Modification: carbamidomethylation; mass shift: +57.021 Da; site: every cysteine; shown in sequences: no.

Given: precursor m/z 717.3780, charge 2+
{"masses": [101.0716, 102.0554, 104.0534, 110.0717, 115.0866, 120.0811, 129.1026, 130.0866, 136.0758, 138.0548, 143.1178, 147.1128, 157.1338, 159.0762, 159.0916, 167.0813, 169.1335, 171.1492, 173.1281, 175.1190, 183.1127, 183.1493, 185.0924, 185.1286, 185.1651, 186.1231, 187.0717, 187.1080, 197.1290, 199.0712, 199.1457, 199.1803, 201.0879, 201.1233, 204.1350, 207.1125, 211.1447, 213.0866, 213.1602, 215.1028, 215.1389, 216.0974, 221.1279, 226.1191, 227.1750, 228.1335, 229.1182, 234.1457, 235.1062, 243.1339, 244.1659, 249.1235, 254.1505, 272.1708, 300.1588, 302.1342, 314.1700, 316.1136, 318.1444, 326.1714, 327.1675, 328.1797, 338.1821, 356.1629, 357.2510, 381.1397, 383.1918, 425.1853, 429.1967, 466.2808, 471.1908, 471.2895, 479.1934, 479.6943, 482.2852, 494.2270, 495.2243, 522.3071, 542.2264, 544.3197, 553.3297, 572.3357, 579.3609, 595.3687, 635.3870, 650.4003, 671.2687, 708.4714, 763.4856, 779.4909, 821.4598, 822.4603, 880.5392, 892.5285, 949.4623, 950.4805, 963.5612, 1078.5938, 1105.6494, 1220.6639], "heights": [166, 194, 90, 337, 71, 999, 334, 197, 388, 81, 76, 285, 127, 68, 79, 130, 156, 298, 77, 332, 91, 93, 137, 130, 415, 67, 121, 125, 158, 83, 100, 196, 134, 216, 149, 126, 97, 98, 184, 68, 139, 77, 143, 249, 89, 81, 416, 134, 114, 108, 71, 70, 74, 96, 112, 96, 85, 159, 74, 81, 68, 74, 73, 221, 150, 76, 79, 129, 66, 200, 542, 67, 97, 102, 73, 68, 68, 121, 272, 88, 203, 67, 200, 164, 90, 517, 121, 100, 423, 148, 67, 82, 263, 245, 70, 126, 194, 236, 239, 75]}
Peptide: [-17.0265]-QMLDAEIAIYRK, 0.99
Chemical formula: C64H104N16O19S | Calculated mass: 1432.7384 Da | Cleavages seen: 8 of 11 | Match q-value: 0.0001 | Measured neutral mass: 1432.741 Da
Peaks accounted for: 101.0716 immonium Q, 102.0554 immonium E, 104.0534 immonium M, 129.1026 y1-H2O, 130.0866 y1-NH3, 136.0758 immonium Y, 147.1128 y1, 314.1700 int. AEI, 316.1136 int. DAE, 356.1629 b3, 429.1967 int. LDAE, 466.2808 y3, 471.1908 b4, 482.2852 y8++, 542.2264 b5, 579.3609 y4, 650.4003 y5, 671.2687 b6, 763.4856 y6, 892.5285 y7, 950.4805 b9-H2O, 963.5612 y8, 1078.5938 y9

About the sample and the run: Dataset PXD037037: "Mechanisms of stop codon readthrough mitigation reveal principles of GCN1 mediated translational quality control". The study covers Caenorhabditis elegans and Homo sapiens. Digestion protease: trypsin. Instrument: Q Exactive HF, HCD.